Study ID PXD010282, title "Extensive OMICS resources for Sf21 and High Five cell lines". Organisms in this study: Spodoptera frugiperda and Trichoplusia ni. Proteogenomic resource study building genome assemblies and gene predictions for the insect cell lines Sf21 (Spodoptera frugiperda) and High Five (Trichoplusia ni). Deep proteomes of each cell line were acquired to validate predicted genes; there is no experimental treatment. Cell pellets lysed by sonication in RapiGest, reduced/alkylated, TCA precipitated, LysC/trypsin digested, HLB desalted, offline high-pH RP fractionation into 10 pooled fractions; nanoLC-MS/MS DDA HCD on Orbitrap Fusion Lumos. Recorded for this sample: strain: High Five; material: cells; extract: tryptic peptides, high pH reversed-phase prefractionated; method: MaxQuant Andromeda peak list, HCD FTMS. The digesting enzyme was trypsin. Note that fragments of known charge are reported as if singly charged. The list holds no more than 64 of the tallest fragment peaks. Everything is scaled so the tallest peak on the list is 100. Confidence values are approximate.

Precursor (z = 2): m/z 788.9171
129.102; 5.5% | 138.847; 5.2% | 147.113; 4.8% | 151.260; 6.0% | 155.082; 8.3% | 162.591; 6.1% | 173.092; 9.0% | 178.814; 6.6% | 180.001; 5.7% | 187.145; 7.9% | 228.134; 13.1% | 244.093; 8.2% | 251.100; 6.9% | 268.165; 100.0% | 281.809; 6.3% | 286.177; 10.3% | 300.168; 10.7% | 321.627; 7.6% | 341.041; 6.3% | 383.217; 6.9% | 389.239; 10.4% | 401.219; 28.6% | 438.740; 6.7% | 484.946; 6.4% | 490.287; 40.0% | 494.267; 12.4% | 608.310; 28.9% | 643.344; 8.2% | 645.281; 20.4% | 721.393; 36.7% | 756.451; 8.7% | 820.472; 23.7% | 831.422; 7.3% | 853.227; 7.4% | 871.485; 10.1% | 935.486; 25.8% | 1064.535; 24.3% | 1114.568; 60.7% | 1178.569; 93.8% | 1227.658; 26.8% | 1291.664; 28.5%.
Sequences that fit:
1) ATIINEDVLNSM(+15.99)LK - 0.99
Mods: oxidation on M12
Calculated monoisotopic mass: 1575.8178 Da
Explained intensity: 62%
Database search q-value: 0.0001
Precursor neutral mass: 1575.820 Da
Order taken from the database: A1-T2, S11-L13
Fragment ions: b3-18 268.165, y10 1178.569, y6 721.393, y5 608.310, y11 1291.664, y11-64 1227.658, y8 935.486, y9 1064.535, y7 820.472, internal-IN 228.134, y4 494.267, b3 286.177, y8-64 871.485, b2 173.092, b2-18 155.082, internal-NE 244.093, y1-18 129.102, y1 147.113